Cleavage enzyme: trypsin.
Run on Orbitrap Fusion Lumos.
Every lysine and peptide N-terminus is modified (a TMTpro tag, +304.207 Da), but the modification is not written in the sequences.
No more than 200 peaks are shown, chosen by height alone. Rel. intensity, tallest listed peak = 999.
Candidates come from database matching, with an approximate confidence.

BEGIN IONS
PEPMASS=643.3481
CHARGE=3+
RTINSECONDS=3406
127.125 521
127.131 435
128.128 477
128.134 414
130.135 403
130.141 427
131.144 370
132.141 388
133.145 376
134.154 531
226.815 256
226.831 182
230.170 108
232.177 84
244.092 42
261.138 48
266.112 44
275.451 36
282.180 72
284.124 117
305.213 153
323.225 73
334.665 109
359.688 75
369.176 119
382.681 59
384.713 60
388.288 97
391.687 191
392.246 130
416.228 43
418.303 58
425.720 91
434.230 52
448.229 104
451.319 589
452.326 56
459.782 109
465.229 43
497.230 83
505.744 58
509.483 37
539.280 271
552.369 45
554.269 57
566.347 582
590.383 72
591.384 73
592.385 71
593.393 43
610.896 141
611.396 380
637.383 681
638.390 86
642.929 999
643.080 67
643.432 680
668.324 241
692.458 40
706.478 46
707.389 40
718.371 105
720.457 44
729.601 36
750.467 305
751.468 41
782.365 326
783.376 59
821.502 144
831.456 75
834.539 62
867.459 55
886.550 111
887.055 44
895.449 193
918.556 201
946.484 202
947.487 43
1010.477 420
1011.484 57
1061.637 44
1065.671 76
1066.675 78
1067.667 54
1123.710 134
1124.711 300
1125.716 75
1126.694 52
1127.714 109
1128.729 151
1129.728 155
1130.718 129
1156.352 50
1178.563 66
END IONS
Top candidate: SM(ox)ENIDPALADK
Match confidence: very high
Chemical formula: C70[13C]14H140N16[15N]4O28S; Matched intensity: 59%; Cleavages seen: 11 of 11; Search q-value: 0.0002; Order not fixed by the main ion series: none
Fragment assignments: 127.125 tag reporter, 127.131 tag reporter, 128.128 tag reporter, 128.134 tag reporter, 130.135 tag reporter, 130.141 tag reporter, 131.144 tag reporter, 132.141 tag reporter, 133.145 tag reporter, 134.154 tag reporter, 244.092 internal EN, 282.180 internal PAL, 284.124 internal DPA, 305.213 whole tag, 392.246 b1, 451.319 y1, 452.326 y1 iso1, 459.782 y6^2, 539.280 b2, 566.347 y2, 637.383 y3, 638.390 y3 iso1, 668.324 b3, 718.371 b4-CH4SO, 750.467 y4, 751.468 y4 iso1, 782.365 b4, 821.502 y5, 831.456 b5-CH4SO, 867.459 a5, 895.449 b5, 918.556 y6, 946.484 b6-CH4SO, 947.487 b6-CH4SO iso1, 1010.477 b6, 1011.484 b6 iso1, 1178.563 b8